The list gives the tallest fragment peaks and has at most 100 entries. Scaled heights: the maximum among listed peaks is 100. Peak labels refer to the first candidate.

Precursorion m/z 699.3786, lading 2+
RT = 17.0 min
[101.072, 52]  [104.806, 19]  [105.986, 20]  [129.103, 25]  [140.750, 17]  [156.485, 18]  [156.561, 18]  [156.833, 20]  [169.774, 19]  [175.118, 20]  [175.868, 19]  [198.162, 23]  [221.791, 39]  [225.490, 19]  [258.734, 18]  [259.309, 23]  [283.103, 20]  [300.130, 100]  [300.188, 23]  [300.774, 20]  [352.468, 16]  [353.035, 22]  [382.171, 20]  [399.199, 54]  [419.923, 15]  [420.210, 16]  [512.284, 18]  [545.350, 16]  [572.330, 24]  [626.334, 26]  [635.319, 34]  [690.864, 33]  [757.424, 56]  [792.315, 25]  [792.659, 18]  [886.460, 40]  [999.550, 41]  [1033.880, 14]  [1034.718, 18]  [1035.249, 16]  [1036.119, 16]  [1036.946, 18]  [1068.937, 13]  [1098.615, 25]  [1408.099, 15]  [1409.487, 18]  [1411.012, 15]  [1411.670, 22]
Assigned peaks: 101.072 -> imm(Q) | 129.103 -> y1-H2O | 283.103 -> b3-NH3 | 300.130 -> b3 | 382.171 -> b4-NH3 | 399.199 -> b4 | 512.284 -> b5 | 545.350 -> y4 | 626.334 -> b11^2 | 690.864 -> p-NH3^2 | 757.424 -> y6 | 886.460 -> y7 | 999.550 -> y8 | 1098.615 -> y9
Match: NGQVIEPDKNRK (very strong)
Mods: none | Formula: C58H100N20O20 | Backbone bonds with an ion: 6 of 11 | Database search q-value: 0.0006 | From protein: Zinc finger CCCH domain-containing protein 7A (ZC3H7A, Q8IWR0) | Taxon: Homo sapiens

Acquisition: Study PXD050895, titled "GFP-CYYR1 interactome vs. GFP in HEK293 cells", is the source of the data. The biological material was derived from Homo sapiens. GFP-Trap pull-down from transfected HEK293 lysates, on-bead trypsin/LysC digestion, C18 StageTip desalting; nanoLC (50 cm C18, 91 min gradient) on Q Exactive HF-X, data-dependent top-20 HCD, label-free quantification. The peptides result from digestion with trypsin. Fragmentation: HCD; instrument: Q Exactive HF-X.